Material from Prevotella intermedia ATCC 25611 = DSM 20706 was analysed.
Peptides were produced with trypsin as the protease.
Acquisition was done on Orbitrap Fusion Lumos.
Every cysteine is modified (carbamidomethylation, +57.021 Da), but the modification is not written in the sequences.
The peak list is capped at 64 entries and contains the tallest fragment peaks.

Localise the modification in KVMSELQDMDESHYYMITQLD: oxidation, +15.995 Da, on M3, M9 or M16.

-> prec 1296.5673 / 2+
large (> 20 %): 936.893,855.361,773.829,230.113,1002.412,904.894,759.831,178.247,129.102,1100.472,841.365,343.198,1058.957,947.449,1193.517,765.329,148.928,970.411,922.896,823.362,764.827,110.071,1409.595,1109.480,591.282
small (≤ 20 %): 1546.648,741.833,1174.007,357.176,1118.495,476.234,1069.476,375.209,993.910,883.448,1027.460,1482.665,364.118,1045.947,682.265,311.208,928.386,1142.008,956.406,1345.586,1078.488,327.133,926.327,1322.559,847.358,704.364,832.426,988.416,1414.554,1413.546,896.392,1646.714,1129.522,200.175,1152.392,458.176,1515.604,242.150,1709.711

The modification must be on M3, not on M9, to fit b3 at 375.209, b5 at 591.282 and b8 at 947.449. Agreement with b13^2 at 773.829, b14^2 at 855.361 and b15^2 at 936.893 is found for M3 but not for M16. The site is M3: KVM[Oxidation]SELQDMDESHYYMITQLD.

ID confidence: almost certain
Marked peaks:
m/z 110.071: immonium H
m/z 200.175: a2
m/z 230.113: internal-TQ
m/z 242.150: internal-LQ
m/z 311.208: b3-CH4SO
m/z 327.133: internal-YY
m/z 343.198: internal-ITQ
m/z 357.176: y3-H2O
m/z 364.118: internal-M[Oxidation]SE
m/z 375.209: b3
m/z 458.176: internal-YYM
m/z 476.234: y4
m/z 591.282: b5
m/z 704.364: b6
m/z 764.827: b13-H2O^2
m/z 765.329: b13-H2O^2+i
m/z 773.829: b13^2
m/z 832.426: b7
m/z 855.361: b14^2
m/z 883.448: b8-CH4SO
m/z 928.386: b15-NH3^2
m/z 936.893: b15^2
m/z 947.449: b8
m/z 993.910: b16-NH3^2
m/z 1002.412: b16^2
m/z 1058.957: b17^2
m/z 1078.488: b9
m/z 1100.472: b18-H2O^2
m/z 1109.480: b18^2
m/z 1129.522: b10-CH4SO
m/z 1193.517: b10
m/z 1322.559: b11
m/z 1345.586: b12-CH4SO
m/z 1409.595: b12
m/z 1546.648: b13
m/z 1709.711: b14